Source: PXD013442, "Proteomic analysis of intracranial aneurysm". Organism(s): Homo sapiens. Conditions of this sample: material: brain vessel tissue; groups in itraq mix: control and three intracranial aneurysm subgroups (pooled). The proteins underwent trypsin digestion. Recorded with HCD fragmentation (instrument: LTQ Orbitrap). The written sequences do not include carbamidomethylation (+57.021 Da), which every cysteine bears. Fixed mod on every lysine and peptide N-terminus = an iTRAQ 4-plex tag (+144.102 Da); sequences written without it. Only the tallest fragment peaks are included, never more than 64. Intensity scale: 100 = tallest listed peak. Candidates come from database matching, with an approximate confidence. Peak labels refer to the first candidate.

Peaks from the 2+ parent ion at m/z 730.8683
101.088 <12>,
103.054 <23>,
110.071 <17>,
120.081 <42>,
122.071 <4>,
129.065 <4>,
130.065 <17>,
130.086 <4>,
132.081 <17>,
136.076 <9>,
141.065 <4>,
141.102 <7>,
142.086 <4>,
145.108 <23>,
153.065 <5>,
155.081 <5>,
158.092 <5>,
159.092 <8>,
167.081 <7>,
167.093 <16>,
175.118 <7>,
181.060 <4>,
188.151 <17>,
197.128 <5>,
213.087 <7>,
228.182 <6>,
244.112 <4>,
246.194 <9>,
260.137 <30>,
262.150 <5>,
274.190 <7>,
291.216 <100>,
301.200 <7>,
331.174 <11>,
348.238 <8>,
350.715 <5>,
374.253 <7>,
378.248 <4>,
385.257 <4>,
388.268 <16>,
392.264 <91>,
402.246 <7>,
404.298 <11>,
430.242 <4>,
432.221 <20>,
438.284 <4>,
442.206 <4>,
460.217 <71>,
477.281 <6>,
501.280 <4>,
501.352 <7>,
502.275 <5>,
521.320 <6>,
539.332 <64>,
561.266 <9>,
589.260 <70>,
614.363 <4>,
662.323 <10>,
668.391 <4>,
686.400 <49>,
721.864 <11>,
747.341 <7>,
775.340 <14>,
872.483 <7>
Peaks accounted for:
291.216  y(1)
392.264  y(2)
539.332  y(3)
686.400  y(4)
872.483  y(5)
260.137  b(1)
331.174  b(2)
460.217  b(3)
589.260  b(4)
775.340  b(5)
274.190  y(1)-NH3
374.253  y(2)-H2O
521.320  y(3)-H2O
668.391  y(4)-H2O
442.206  b(3)-H2O
432.221  a(3)
561.266  a(4)
747.341  a(5)
721.864  p-H2O^2+
120.081  immonium F
159.092  immonium W
145.108  whole tag
Hits: {"DAEEWFFTK": 0.99}
PTMs: only the fixed ones; Elemental formula: C64[13C]6H97N13[15N]2O19; Intensity explained: 66%; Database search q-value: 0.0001; Protein: Keratin, type I cytoskeletal 14 (KRT14, P02533); Position in protein: 301-309; Observed mass: 1459.722 Da